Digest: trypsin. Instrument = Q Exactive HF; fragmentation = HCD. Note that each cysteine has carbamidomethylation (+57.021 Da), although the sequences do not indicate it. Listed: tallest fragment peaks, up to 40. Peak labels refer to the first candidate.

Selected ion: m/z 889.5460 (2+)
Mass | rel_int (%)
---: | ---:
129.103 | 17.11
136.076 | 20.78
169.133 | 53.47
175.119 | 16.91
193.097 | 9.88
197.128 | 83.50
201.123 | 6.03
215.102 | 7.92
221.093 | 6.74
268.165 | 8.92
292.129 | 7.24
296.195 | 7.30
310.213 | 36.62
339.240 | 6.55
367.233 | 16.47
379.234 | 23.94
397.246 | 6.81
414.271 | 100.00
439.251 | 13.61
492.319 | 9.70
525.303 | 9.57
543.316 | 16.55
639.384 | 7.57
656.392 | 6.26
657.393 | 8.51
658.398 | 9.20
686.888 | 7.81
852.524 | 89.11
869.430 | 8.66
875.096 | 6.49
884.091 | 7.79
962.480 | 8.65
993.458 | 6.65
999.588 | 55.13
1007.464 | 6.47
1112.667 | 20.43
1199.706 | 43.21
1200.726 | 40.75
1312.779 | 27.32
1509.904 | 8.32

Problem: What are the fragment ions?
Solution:
- y1-H2O, 129.103
- internal-VP-CO, 169.133
- internal-VP, 197.128
- internal-IS, 201.123
- internal-PGL, 268.165
- internal-VPV, 296.195
- internal-PVI, 310.213
- a4, 339.240
- b4, 367.233
- y4-NH3, 397.246
- y4, 414.271
- internal-PVIE, 439.251
- y5-H2O, 525.303
- y5, 543.316
- y6-NH3, 639.384
- y6, 656.392
- internal-PVISLF, 657.393
- y8, 852.524
- y9, 999.588
- y10, 1112.667
- y11, 1199.706
- y12, 1312.779

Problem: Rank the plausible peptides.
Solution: LGVPVISLFPVIEPGLK [0.98]

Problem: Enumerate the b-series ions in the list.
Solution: b4.